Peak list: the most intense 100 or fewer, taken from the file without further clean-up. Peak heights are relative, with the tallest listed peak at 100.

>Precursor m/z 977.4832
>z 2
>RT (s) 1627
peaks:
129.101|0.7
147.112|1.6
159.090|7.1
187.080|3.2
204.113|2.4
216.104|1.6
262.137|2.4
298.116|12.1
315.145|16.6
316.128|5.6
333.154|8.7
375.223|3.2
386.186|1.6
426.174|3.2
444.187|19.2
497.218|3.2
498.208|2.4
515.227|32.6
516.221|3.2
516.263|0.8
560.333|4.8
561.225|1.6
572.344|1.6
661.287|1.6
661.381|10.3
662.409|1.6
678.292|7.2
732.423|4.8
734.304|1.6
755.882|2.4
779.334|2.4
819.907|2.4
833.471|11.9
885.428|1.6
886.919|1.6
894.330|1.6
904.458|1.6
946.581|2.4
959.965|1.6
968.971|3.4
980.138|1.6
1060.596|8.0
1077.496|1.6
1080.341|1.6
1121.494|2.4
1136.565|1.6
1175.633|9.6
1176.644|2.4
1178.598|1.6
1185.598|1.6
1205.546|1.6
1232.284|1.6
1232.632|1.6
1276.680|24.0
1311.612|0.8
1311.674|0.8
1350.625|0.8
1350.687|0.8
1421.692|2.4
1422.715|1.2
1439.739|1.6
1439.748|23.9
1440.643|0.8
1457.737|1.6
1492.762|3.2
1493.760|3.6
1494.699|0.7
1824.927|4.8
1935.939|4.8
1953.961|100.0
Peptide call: [+42.0106]-SWQAYTDNLTATGKIDK, probability 99%
Modified residues: acetylation on the N-terminus
Formula: C86H132N22O30
Monoisotopic mass: 1952.9480 Da
Intensity explained: 78%
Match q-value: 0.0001
Labelled peaks: 1953.961 = prec, 515.227 = b4, 1276.680 = y12, 444.187 = b3, 315.145 = int(WQ), 298.116 = b2-18, 833.471 = y8, 661.381 = y6, 1175.633 = y11, 1060.596 = y10, 678.292 = b5, 159.090 = imm W, 316.128 = b2, 560.333 = y5, 732.423 = y7, 1824.927 = y16, 1493.760 = y14-17, 968.971 = prec-17(2+), 375.223 = y3, 426.174 = b3-18, 497.218 = b4-18, 1492.762 = y14-18, 262.137 = y2, 498.208 = b4-17, 755.882 = y14(2+), 779.334 = b6, 819.907 = y15(2+), 1121.494 = b9, 1176.644 = y11 isotope, 147.112 = y1, 904.458 = y16-17(2+), 1439.739 = y13, 1422.715 = y13-17, 129.101 = y1-18

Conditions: Sample details: organism: Schwanniomyces etchellsii; strain: CECT 11406; material: yeast cells. Proteins were cut into peptides with trypsin. Note that the instrument was TripleTOF 6600+.